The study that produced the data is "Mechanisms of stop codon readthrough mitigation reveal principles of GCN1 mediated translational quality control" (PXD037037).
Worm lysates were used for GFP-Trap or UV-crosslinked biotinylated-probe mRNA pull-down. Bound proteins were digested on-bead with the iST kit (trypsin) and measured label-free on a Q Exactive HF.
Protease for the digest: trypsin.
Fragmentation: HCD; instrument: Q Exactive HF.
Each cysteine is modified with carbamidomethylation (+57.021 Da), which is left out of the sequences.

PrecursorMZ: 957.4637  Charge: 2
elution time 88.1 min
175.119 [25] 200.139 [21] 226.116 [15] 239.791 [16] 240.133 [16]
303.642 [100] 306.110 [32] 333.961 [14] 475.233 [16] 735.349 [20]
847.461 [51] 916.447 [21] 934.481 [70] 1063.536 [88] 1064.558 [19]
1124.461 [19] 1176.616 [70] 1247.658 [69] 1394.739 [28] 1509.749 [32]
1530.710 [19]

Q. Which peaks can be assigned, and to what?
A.
m/z 175.119: y1
m/z 847.461: y9
m/z 934.481: y10
m/z 1063.536: y11
m/z 1176.616: y12
m/z 1247.658: y13
m/z 1394.739: y14
m/z 1509.749: y15
m/z 306.110: b3

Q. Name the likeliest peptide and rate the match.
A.
* TGM[Oxidation]VDFALESGGGSILSTR (99%)

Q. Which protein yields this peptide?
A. SUN domain-containing protein 1 (SUN1, O94901, Homo sapiens), residues 611 to 629.

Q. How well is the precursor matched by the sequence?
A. Theoretical m/z 957.4673; mass error -3.8 ppm.

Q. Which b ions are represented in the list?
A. b3.

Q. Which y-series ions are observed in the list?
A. y1, y9, y10, y11, y12, y13, y14 and y15.